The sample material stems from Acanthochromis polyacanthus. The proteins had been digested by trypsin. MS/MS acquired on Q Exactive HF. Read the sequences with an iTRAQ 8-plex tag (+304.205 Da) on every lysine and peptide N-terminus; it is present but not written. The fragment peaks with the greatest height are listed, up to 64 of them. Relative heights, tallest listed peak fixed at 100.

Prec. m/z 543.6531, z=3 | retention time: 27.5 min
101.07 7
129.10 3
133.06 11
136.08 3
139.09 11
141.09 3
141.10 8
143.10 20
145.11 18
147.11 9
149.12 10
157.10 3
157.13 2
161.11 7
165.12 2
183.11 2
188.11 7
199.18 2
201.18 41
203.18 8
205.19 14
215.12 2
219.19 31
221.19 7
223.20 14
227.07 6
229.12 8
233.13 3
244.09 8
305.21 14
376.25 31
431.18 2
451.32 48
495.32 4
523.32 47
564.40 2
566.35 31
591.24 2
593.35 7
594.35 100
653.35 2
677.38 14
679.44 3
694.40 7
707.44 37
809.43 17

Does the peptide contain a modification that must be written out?
No, nothing to report.

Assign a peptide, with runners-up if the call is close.
1. AFAIIDQDK - 0.99

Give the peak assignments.
451.32 -> y1 | 566.35 -> y2 | 694.40 -> y3 | 809.43 -> y4 | 376.25 -> b1 | 523.32 -> b2 | 594.35 -> b3 | 707.44 -> b4 | 677.38 -> y3-NH3 | 495.32 -> a2 | 679.44 -> a4 | 229.12 -> internal ID | 244.09 -> internal DQ | 101.07 -> Q immonium | 305.21 -> whole tag

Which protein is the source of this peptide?
Parvalbumin (A0A3Q1G135), residues 47 to 55.

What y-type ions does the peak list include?
y1, y2, y3 and y4.

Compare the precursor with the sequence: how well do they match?
Compared with the calculated m/z (543.6538), the error amounts to -1.2 ppm.

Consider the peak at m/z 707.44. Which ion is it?
m/z 707.44 is assigned as b4, that is, the first 4 residues (AFAI), charge 1+.